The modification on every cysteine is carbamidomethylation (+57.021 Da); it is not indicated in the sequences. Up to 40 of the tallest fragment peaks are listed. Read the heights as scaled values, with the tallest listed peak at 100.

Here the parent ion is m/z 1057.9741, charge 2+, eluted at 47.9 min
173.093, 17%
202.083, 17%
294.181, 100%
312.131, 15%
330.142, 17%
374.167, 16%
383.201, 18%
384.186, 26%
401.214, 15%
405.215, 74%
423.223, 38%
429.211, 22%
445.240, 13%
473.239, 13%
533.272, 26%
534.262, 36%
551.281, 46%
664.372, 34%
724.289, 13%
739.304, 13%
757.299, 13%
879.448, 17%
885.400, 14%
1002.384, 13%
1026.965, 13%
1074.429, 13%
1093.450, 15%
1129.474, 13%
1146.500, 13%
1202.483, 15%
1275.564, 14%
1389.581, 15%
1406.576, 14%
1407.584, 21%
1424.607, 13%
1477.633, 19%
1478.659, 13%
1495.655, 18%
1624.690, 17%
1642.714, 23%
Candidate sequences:
1. ATSNVFAMFDQSQIQEFK with an aluminium ion in place of three protons (+23.958 Da); the site is not settled [high]
Labelled peaks: [(294.18, "y2"), (423.22, "y3"), (551.28, "y4"), (664.37, "y5"), (879.45, "y7"), (1146.50, "y9"), (1424.61, "y11"), (1495.66, "y12"), (1642.71, "y13"), (173.09, "b2"), (374.17, "b4"), (473.24, "b5"), (405.22, "y3-H2O"), (533.27, "y4-H2O"), (534.26, "y4-NH3"), (1129.47, "y9-NH3"), (1275.56, "y10-H2O"), (1407.58, "y11-NH3"), (1477.63, "y12-H2O"), (1624.69, "y13-H2O"), (445.24, "a5"), (202.08, "SN internal")]

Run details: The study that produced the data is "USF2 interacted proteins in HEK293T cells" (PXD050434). Sample source (organism): Homo sapiens. Experimental condition: strain: HEK293T; material: cells; genotype: overexpression of GFP-USF2; treatment: GFP-Trap pull-down (bait GFP-USF2); extract: GFP-Trap eluate. Digestion enzyme: trypsin. The mass spectrometer used was Orbitrap Exploris 240, with HCD as the fragmentation method.